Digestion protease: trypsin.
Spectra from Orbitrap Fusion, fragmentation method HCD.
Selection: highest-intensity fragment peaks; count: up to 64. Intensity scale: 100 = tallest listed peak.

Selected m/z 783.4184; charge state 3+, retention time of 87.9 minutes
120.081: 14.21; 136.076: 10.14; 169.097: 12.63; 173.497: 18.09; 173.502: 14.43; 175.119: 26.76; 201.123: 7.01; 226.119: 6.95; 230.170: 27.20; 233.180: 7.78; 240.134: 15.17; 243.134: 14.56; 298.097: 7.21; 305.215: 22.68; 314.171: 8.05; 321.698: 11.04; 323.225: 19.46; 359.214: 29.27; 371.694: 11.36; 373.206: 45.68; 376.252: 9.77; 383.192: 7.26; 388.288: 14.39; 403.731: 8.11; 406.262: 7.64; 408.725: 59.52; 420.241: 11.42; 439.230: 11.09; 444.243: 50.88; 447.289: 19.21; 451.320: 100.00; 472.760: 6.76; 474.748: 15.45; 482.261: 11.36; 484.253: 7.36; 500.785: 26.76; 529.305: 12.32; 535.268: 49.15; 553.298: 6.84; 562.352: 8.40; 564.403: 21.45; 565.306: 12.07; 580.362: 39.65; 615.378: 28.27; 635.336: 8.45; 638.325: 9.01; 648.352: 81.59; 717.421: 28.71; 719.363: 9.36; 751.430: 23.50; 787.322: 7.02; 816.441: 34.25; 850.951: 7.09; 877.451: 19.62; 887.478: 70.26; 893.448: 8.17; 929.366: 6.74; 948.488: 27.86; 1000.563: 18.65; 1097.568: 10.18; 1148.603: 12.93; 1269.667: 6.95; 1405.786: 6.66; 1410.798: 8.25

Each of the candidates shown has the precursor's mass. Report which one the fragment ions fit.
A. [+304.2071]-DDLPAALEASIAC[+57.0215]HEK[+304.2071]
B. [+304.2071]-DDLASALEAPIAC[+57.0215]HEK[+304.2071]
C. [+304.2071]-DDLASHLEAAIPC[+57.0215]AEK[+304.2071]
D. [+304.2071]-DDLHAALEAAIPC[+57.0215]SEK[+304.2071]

[+304.2071]-DDLPAALEASIAC[+57.0215]HEK[+304.2071], candidate A. Number of matched b and y ions: 16 for A, 12 for B, 7 for C and 6 for D.

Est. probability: 0.99
Matched peaks:
m/z 451.320: y1+
m/z 580.362: y2+
m/z 717.421: y3+
m/z 359.214: y3++
m/z 877.451: y4+
m/z 439.230: y4++
m/z 948.488: y5+
m/z 474.748: y5++
m/z 1148.603: y7+
m/z 850.951: y13++
m/z 420.241: b1+
m/z 535.268: b2+
m/z 648.352: b3+
m/z 816.441: b5+
m/z 887.478: b6+
m/z 1000.563: b7+
m/z 562.352: y2-H2O+
m/z 1269.667: b10-H2O+
m/z 169.097: int. PA
m/z 201.123: int. SI
m/z 240.134: int. PAA
m/z 243.134: int. LE
m/z 298.097: int. C[+57.0215]H
m/z 314.171: int. ALE
m/z 482.261: int. PAALE
m/z 553.298: int. PAALEA
m/z 305.215: tag ion